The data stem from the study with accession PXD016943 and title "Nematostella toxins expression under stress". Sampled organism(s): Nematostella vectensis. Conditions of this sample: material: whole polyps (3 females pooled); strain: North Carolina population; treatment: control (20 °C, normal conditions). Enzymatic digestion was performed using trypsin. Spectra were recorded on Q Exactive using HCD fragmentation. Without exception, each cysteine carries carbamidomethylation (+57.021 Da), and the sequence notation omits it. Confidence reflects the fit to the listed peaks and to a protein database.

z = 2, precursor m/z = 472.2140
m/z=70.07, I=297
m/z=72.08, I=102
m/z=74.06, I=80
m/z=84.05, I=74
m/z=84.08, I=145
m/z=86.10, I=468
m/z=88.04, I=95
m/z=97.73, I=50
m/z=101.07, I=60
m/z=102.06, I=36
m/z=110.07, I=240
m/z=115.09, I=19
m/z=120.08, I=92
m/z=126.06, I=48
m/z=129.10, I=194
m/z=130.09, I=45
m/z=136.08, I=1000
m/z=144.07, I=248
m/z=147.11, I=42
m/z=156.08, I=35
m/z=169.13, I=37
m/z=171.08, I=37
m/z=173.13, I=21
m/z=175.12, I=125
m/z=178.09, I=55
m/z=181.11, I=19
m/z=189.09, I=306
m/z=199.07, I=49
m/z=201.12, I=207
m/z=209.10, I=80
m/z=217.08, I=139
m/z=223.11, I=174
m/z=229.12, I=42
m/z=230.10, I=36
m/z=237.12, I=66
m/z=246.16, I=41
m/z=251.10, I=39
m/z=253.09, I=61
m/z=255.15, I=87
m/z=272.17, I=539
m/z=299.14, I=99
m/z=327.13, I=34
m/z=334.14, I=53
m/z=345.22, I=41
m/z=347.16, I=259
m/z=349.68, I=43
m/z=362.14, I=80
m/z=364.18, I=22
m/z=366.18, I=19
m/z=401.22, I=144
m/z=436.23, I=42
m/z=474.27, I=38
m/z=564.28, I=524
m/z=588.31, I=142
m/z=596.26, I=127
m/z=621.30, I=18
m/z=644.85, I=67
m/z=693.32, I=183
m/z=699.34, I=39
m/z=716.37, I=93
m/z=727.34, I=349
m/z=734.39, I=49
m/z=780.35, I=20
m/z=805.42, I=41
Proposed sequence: DTYYEPR
How sure: very high
Precursor error: +5.4 ppm
Intensity explained: 51%
Bonds covered: 5 of 6
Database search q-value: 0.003
Neutral mass: 942.413 Da
Labelled peaks:
136.08  imm(Y)
272.17  y2
564.28  y4
727.34  y5
189.09  a2
70.07  imm(P)
401.22  y3
217.08  b2
175.12  y1
299.14  internal YY-CO
88.04  a1
255.15  y2-NH3
74.06  imm(T)
362.14  b3-H2O
84.05  imm(E-H2O)
199.07  b2-H2O
102.06  imm(E)
327.13  internal YY
364.18  y5^2